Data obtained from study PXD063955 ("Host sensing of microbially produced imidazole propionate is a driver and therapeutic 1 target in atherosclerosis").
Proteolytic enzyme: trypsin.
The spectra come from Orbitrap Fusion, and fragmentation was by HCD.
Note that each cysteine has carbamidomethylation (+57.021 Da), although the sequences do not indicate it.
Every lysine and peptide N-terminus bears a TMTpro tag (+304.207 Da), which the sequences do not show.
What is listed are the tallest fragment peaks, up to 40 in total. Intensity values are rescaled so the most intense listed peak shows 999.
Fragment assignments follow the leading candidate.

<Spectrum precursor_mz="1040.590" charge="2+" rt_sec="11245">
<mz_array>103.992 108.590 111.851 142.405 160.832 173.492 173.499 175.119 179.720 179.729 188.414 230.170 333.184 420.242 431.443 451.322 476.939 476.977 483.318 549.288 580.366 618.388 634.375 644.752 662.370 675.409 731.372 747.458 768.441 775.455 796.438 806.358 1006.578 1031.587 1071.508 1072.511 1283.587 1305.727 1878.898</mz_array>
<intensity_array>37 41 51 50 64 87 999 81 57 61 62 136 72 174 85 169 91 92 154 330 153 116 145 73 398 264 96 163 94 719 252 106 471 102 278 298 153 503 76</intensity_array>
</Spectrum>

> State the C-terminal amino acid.
It is lysine (K).

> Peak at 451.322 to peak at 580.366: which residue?
The residue mass of glutamine (Q) with deamidation is 129.043, which matches the gap of 129.044.

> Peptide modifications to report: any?
Yes - deamidation on Q12.

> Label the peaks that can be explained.
- y1 +K, 451.322
- y2 +Q(deam), 580.366
- y4 +SE, 796.438
- y6 +PI, 1006.578
- y9 +PTT, 1305.727
- b1 +D, 420.242
- b2 +E, 549.288
- b3 +I, 662.370
- b4 +L, 775.455
- a3, 634.375
- a4, 747.458
- parent-H2O^2, 1031.587

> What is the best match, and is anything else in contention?
1) DEILPTTPISEQ(deam)K | 0.99

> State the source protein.
Small ribosomal subunit protein uS3 (Rps3, P62908), residues 215 to 227.

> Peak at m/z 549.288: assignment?
m/z 549.288 is b2: the first 2 residues (DE), charge 1+.